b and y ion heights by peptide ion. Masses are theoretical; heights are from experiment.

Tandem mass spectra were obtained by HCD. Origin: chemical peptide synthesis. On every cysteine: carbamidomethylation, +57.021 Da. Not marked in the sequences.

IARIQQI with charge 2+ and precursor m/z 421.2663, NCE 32
    m_z 132.102 intensity 48.8 label y1
    m_z 185.128 intensity 8.3 label b2
    m_z 260.160 intensity 6.0 label y2
    m_z 291.690 intensity 19.0 label b5 2+
    m_z 341.230 intensity 45.2 label b3
    m_z 355.719 intensity 9.5 label b6 2+
    m_z 364.724 intensity 7.1 label y6 2+
    m_z 454.314 intensity 19.0 label b4
    m_z 582.372 intensity 100.0 label b5
    m_z 657.404 intensity 23.8 label y5
    m_z 710.431 intensity 51.2 label b6
    m_z 728.441 intensity 59.5 label y6

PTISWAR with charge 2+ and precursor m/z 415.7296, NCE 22
    m_z 175.119 intensity 3.0 label y1
    m_z 199.108 intensity 42.0 label b2
    m_z 246.156 intensity 3.0 label y2
    m_z 312.192 intensity 4.0 label b3
    m_z 367.203 intensity 1.0 label y6 2+
    m_z 399.224 intensity 3.0 label b4
    m_z 432.235 intensity 11.0 label y3
    m_z 519.267 intensity 58.0 label y4
    m_z 632.352 intensity 100.0 label y5
    m_z 733.399 intensity 82.0 label y6

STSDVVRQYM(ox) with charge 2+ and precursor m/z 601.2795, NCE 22
    m_z 166.053 intensity 73.0 label y1
    m_z 189.087 intensity 36.0 label b2
    m_z 276.119 intensity 2.0 label b3
    m_z 329.117 intensity 21.0 label y2
    m_z 391.146 intensity 22.0 label b4
    m_z 406.210 intensity 3.0 label y6 2+
    m_z 457.175 intensity 9.0 label y3
    m_z 490.214 intensity 31.0 label b5
    m_z 507.240 intensity 33.0 label y8 2+
    m_z 518.757 intensity 7.0 label b9 2+
    m_z 557.763 intensity 8.0 label y9 2+
    m_z 589.283 intensity 12.0 label b6
    m_z 613.276 intensity 72.0 label y4
    m_z 712.345 intensity 100.0 label y5
    m_z 745.384 intensity 14.0 label b7
    m_z 811.413 intensity 24.0 label y6
    m_z 873.442 intensity 26.0 label b8
    m_z 926.440 intensity 30.0 label y7
    m_z 1013.472 intensity 76.0 label y8
    m_z 1036.506 intensity 57.0 label b9

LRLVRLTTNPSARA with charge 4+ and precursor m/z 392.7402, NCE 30
    m_z 246.156 intensity 10.0 label y2
    m_z 251.143 intensity 76.0 label y5 2+
    m_z 270.192 intensity 6.0 label b2
    m_z 317.193 intensity 31.0 label y3
    m_z 319.727 intensity 31.0 label b5 2+
    m_z 376.269 intensity 37.0 label b6 2+
    m_z 404.225 intensity 90.0 label y4
    m_z 426.793 intensity 46.0 label b7 2+
    m_z 477.316 intensity 43.0 label b8 2+
    m_z 485.623 intensity 6.0 label y13 3+
    m_z 501.278 intensity 100.0 label y5
    m_z 534.338 intensity 89.0 label b9 2+

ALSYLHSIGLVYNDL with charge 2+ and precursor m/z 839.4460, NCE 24
    m_z 132.102 intensity 2.0 label y1
    m_z 185.128 intensity 8.0 label b2
    m_z 247.129 intensity 16.0 label y2
    m_z 272.160 intensity 4.0 label b3
    m_z 361.172 intensity 33.0 label y3
    m_z 435.224 intensity 2.0 label b4
    m_z 524.235 intensity 54.0 label y4
    m_z 528.298 intensity 8.0 label b10 2+
    m_z 548.308 intensity 2.0 label b5
    m_z 577.832 intensity 13.0 label b11 2+
    m_z 623.304 intensity 20.0 label y5
    m_z 659.364 intensity 6.0 label b12 2+
    m_z 685.367 intensity 8.0 label b6
    m_z 716.385 intensity 4.0 label b13 2+
    m_z 736.388 intensity 2.0 label y6
    m_z 747.385 intensity 2.0 label y13 2+
    m_z 772.399 intensity 8.0 label b7
    m_z 773.899 intensity 17.0 label b14 2+
    m_z 793.409 intensity 6.0 label y7
    m_z 885.483 intensity 21.0 label b8
    m_z 942.504 intensity 14.0 label b9
    m_z 993.525 intensity 1.0 label y9
    m_z 1055.588 intensity 58.0 label b10
    m_z 1130.584 intensity 4.0 label y10
    m_z 1154.657 intensity 100.0 label b11
    m_z 1243.668 intensity 2.0 label y11
    m_z 1317.720 intensity 28.0 label b12
    m_z 1406.731 intensity 1.0 label y12
    m_z 1431.763 intensity 5.0 label b13
    m_z 1493.763 intensity 3.0 label y13
    m_z 1546.790 intensity 2.0 label b14

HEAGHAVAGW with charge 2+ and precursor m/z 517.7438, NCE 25
    m_z 205.097 intensity 31.0 label y1
    m_z 262.119 intensity 34.0 label y2
    m_z 266.617 intensity 13.0 label b5 2+
    m_z 267.109 intensity 17.0 label b2
    m_z 302.135 intensity 60.0 label b6 2+
    m_z 333.156 intensity 27.0 label y3
    m_z 351.670 intensity 70.0 label b7 2+
    m_z 387.188 intensity 100.0 label b8 2+
    m_z 395.167 intensity 2.0 label b4
    m_z 415.699 intensity 65.0 label b9 2+
    m_z 432.224 intensity 7.0 label y4
    m_z 503.261 intensity 4.0 label y5
    m_z 532.226 intensity 12.0 label b5
    m_z 603.263 intensity 25.0 label b6
    m_z 697.342 intensity 2.0 label y7
    m_z 702.332 intensity 44.0 label b7
    m_z 768.379 intensity 12.0 label y8
    m_z 773.369 intensity 19.0 label b8
    m_z 830.390 intensity 16.0 label b9
    m_z 897.421 intensity 9.0 label y9

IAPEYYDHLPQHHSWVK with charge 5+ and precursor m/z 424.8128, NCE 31
    m_z 147.113 intensity 93.0 label y1
    m_z 185.128 intensity 58.0 label b2
    m_z 246.181 intensity 41.0 label y2
    m_z 265.142 intensity 3.0 label y6 3+
    m_z 282.181 intensity 16.0 label b3
    m_z 328.679 intensity 43.0 label y5 2+
    m_z 340.179 intensity 8.0 label y8 3+
    m_z 397.209 intensity 29.0 label y6 2+
    m_z 411.224 intensity 15.0 label b4
    m_z 423.560 intensity 22.0 label y10 3+
    m_z 432.261 intensity 19.0 label y3
    m_z 461.902 intensity 19.0 label y11 3+
    m_z 509.764 intensity 100.0 label y8 2+
    m_z 516.257 intensity 27.0 label y12 3+
    m_z 519.293 intensity 56.0 label y4
    m_z 566.307 intensity 25.0 label y9 2+
    m_z 570.611 intensity 7.0 label y13 3+
    m_z 574.287 intensity 5.0 label b5
    m_z 634.836 intensity 14.0 label y10 2+
    m_z 656.352 intensity 50.0 label y5
    m_z 773.881 intensity 7.0 label y12 2+
    m_z 793.410 intensity 34.0 label y6
    m_z 855.413 intensity 6.0 label y13 2+
    m_z 921.469 intensity 8.0 label y7
    m_z 1018.522 intensity 41.0 label y8
    m_z 1131.606 intensity 5.0 label y9